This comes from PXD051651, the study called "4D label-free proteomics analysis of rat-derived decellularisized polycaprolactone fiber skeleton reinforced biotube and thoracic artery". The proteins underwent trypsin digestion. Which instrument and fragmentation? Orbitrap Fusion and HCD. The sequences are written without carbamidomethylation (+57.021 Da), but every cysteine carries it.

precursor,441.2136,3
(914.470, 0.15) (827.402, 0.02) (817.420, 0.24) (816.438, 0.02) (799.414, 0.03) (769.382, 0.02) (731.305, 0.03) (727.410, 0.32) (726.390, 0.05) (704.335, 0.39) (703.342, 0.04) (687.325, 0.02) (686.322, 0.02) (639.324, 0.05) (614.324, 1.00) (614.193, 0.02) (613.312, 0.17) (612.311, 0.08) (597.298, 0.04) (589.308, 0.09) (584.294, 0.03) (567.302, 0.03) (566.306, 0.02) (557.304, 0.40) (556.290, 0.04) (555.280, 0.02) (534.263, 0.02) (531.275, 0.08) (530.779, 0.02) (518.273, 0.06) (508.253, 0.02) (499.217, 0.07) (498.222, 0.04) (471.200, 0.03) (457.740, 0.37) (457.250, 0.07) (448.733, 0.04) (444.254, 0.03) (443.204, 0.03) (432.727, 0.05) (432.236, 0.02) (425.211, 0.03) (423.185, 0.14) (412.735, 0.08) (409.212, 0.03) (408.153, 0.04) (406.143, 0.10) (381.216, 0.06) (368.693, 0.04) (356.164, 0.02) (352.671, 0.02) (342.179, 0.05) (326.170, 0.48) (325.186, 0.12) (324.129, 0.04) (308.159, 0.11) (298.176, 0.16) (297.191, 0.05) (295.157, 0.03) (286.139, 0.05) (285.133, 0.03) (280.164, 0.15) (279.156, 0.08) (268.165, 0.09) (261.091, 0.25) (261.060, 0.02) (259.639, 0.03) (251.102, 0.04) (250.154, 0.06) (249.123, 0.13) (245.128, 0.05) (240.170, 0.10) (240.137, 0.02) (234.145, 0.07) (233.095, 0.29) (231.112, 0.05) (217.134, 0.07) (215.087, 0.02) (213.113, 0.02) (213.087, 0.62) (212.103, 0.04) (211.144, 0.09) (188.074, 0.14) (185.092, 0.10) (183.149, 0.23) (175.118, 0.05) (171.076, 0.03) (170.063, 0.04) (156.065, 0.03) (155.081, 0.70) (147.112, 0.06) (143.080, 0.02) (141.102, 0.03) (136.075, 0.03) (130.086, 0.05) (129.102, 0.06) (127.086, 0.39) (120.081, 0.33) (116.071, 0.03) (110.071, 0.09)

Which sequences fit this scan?
MEFPLN[Deamidated]AHFSK
Estimated probability: 99%

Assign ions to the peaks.
110.071: imm H
120.081: imm F
129.102: y1-H2O
130.086: y1-NH3
147.112: y1
233.095: a2
234.145: y2
259.639: y4^2
261.091: b2
295.157: y5^2
324.129: internal-N[Deamidated]AH
326.170: internal-PLN[Deamidated]
352.671: y6^2
381.216: y3
408.153: b3
409.212: y7^2
443.204: internal-AHFS
448.733: y8-H2O^2
457.740: y8^2
471.200: internal-N[Deamidated]AHF
518.273: y4
531.275: y9^2
534.263: internal-PLN[Deamidated]AH
589.308: y5
686.322: y6-H2O
704.335: y6
799.414: y7-H2O
817.420: y7
914.470: y8

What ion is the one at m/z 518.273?
The ion at m/z 518.273 is y4, corresponding to the last 4 residues (HFSK), charge 1+.

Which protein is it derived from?
Collagen alpha-3(VI) chain (Col6a3, A0A8I6AHL9), residues 1280 to 1290; it is shared, with other genes numbering 1.

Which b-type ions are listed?
b2 and b3.

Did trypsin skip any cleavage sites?
Count: 0.